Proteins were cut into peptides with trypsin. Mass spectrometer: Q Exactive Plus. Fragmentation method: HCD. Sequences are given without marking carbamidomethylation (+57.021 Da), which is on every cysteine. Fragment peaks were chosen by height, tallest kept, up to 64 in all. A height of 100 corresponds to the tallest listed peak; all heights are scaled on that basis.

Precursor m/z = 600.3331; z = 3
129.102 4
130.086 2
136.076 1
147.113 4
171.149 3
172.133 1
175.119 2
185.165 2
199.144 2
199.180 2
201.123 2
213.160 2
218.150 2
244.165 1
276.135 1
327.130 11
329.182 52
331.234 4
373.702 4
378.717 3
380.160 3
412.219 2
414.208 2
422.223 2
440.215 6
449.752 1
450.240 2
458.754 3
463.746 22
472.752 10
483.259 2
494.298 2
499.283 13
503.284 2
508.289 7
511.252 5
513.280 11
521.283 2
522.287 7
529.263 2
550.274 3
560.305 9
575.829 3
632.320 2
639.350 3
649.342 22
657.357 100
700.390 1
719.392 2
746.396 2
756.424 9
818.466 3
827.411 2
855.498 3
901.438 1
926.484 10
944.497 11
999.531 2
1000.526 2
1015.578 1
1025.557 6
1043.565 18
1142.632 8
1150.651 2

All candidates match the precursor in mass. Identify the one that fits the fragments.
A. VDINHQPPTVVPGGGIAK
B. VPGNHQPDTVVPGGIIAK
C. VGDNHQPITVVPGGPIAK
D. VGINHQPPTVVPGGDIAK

D, which is VGINHQPPTVVPGGDIAK.

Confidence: almost certain, 99%
Annotated peaks:
y7	657.357
y7++	329.182
b9-H2O++	463.746
b6	649.342
b10	1043.565
b10-H2O++	513.280
b9	944.497
int(PGGD)	327.130
b9-H2O	926.484
b9++	472.752
y6	560.305
y8	756.424
b11	1142.632
b10++	522.287
b10-H2O	1025.557
int(PGGDI)	440.215
int(PGGDIA)	511.252
y1	147.113
y3	331.234
a2	129.102
b7++	373.702
int(VV-CO)	171.149
y9	855.498
y8++	378.717
y12++	575.829
y7-H2O	639.350
y2	218.150
b7	746.396
int(VV)	199.144
int(PPTVV)	494.298
y5	503.284
b5	521.283
b8++	422.223
b6-NH3	632.320
y1-NH3	130.086
y2-NH3	201.123
y12	1150.651